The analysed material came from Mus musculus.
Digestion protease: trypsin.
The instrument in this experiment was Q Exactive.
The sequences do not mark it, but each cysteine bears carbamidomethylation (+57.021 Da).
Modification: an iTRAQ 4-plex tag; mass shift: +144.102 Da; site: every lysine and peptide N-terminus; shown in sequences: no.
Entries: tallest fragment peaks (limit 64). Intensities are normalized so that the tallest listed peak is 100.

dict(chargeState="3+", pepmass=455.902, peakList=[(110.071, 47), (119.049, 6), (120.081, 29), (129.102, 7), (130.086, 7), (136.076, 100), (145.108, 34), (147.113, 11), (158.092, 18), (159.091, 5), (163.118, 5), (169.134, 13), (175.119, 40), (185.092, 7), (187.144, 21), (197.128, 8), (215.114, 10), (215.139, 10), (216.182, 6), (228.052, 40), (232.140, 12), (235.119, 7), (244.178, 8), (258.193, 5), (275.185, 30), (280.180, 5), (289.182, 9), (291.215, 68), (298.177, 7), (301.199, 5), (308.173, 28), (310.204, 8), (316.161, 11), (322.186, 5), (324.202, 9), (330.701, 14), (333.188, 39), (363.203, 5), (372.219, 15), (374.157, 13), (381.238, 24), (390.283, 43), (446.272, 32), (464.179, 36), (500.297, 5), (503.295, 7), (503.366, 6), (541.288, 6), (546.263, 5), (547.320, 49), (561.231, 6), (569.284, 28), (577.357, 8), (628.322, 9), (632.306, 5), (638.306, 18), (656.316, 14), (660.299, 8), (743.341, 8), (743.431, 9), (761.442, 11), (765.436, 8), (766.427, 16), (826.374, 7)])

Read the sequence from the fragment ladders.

A precursor at m/z 455.902 with charge 3+ means a neutral mass of 1364.684 Da.

y ladder (C-terminus first), start = water + proton (19.018):
y1 175.119: +156.101 = R
y2 232.140: +57.021 = G
y3 333.188: +101.048 = T
y4 446.272: +113.084 = L/I
y5 547.320: +101.048 = T
From the last y ion to the whole peptide (MH+): 818.37 = a gap, left open

b series read N-terminus first; origin at a proton (1.007):
b1 308.173: +307.166 = Y with the terminal +144.10
b3 569.284: +261.111 = a gap that may be F + N (this step gives no order)
b4 656.316: +87.032 = S

Across the two ladders, b 656.316 to the complement of y 547.320: 163.06 = Y

Combined: Y[261.111]SYTLTGR. These steps give only the mass of each gap. I and L are not distinguished.

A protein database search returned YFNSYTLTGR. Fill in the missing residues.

The gap of 261.111 is FN, calculated 261.111.
Whole peptide: calculated 1364.685 Da, measured 1364.684.

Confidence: high
Fragment assignments: 136.076: immonium Y, 547.320: y5, 175.119: y1, 333.188: y3, 145.108: tag ion, 446.272: y4, 120.081: immonium F, 308.173: b1, 569.284: b3, 187.144: TL-CO internal, 158.092: y1-NH3, 638.306: b4-H2O, 656.316: b4, 232.140: y2, 316.161: y3-NH3, 215.114: y2-NH3, 215.139: TL internal, 628.322: a4, 197.128: TL-H2O internal, 541.288: a3, 280.180: a1